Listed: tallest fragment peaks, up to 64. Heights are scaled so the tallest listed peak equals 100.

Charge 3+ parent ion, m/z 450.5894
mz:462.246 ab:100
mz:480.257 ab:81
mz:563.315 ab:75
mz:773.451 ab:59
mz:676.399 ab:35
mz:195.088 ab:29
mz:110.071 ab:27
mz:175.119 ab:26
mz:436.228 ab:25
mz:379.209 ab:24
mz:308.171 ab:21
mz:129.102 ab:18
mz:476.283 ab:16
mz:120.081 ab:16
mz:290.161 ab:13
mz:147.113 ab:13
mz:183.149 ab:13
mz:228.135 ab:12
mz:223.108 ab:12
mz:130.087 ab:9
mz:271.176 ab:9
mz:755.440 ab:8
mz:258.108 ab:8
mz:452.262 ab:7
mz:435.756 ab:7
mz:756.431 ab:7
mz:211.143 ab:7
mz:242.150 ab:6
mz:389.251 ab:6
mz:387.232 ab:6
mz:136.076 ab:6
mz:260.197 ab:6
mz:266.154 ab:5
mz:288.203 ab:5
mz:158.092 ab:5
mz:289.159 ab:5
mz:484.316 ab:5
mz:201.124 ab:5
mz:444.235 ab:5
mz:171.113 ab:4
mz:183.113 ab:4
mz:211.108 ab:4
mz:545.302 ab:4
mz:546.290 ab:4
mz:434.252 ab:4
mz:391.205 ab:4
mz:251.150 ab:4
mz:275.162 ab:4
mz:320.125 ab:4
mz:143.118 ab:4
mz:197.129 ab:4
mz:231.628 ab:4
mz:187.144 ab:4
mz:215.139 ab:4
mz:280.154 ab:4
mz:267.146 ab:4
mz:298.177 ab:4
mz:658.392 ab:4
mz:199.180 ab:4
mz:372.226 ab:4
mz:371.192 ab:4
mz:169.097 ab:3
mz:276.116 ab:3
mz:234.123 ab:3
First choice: HGLATPPLSSTLR [99%]
Mods: none
Calculated monoisotopic mass: 1348.7463 Da
Precursor error: +0.1 ppm
Backbone bonds with an ion: 11 of 12
Order not fixed by the main ion series: H1-G2
Explained peaks: y1 at 175.119, y2 at 288.203, y3 at 389.251, y4 at 476.283, y5 at 563.315, y6 at 676.399, y7 at 773.451, y7++ at 387.232, y8++ at 435.756, b2 at 195.088, b3 at 308.171, b4 at 379.209, b5 at 480.257, b6++ at 289.159, y1-NH3 at 158.092, y2-NH3 at 271.176, y3-NH3 at 372.226, y5-H2O at 545.302, y5-NH3 at 546.290, y6-H2O at 658.392, y7-H2O at 755.440, y7-NH3 at 756.431, b3-H2O at 290.161, b5-H2O at 462.246, b5-H2O++ at 231.628, b6-H2O++ at 280.154, a5 at 452.262, int GL-CO at 143.118, int GL at 171.113, int LS-H2O at 183.113, int PL-CO at 183.149, int TL-CO at 187.144, int TL-H2O at 197.129, int LS at 201.124, int PL at 211.143, int TL at 215.139, int GLA at 242.150, int PLS at 298.177, immonium H at 110.071

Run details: Sample details: run type: standard. Fragmentation was done with HCD. The peptides are synthetic standards.